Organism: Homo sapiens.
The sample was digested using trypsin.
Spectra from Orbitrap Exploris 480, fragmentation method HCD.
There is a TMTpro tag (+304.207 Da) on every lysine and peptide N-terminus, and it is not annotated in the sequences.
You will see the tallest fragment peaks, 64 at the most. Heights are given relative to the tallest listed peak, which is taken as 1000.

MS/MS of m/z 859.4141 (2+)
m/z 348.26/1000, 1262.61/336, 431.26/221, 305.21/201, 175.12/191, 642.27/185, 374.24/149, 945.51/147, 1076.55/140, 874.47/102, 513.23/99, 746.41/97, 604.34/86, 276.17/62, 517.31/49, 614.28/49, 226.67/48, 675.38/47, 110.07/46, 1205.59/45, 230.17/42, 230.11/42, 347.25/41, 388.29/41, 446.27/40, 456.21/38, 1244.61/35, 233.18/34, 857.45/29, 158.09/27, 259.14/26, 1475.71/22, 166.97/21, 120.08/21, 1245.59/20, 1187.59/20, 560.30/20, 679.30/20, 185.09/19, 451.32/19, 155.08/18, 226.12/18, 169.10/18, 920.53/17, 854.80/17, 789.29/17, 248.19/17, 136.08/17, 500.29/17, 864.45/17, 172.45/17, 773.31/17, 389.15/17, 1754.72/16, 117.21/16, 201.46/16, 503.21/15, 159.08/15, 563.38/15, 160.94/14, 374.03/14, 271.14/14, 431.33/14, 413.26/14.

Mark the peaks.
175.12: y1; 276.17: y2; 446.27: y4; 517.31: y5; 604.34: y6; 675.38: y7; 746.41: y8; 874.47: y9; 945.51: y10; 1076.55: y11; 1205.59: y12; 1262.61: y13; 456.21: b1; 513.23: b2; 642.27: b3; 773.31: b4; 158.09: y1-17; 259.14: y2-17; 500.29: y5-17; 857.45: y9-17; 1187.59: y12-18; 1244.61: y13-18; 1245.59: y13-17; 614.28: a3; 159.08: internal AS; 230.11: internal AAS; 271.14: internal AQA; 389.15: internal GEMA; 305.21: cleaved tag

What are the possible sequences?
C(triox)GEMAQAASAAVTR
ID confidence: fairly high
Lower-ranked matches: none